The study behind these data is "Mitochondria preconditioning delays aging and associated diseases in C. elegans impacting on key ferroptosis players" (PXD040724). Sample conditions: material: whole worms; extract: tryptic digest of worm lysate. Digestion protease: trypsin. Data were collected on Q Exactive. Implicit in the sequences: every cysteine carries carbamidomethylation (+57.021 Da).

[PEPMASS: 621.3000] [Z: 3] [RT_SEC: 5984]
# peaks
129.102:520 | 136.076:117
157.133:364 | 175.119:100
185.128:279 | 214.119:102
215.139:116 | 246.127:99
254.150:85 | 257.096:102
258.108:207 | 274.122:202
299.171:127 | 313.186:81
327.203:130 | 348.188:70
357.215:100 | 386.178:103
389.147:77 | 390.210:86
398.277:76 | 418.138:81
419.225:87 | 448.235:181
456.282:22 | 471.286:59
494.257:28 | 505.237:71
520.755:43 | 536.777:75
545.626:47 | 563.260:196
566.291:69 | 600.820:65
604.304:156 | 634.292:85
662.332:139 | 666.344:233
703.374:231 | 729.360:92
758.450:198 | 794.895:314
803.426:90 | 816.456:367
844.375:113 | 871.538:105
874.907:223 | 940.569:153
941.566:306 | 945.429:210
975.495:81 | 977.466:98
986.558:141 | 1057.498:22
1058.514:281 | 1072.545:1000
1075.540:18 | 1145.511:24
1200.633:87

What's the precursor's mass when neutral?
1860.878 Da. Working: subtract the proton mass 1.00728 from the m/z, then multiply by 3.

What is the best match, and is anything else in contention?
ICAGEMKPAELVDCLR (confidence 0.90)

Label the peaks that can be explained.
175.119 -> y1, 246.127 -> a2, 258.108 -> internal AGE, 274.122 -> b2, 389.147 -> internal DCL, 418.138 -> internal CAGE, 448.235 -> y3, 536.777 -> y9++, 563.260 -> y4, 600.820 -> y10++, 662.332 -> y5, 666.344 -> y11++, 794.895 -> y14++, 874.907 -> y15++, 975.495 -> y8, 1072.545 -> y9, 1200.633 -> y10
Looks chimeric with: AILTDYFASKN, charge 2, m/z 621.82; its peaks: 185.128 -> b2, 348.188 -> y3, 419.225 -> y4, 566.291 -> y5, 729.360 -> y6, 945.429 -> y8, 1058.514 -> y9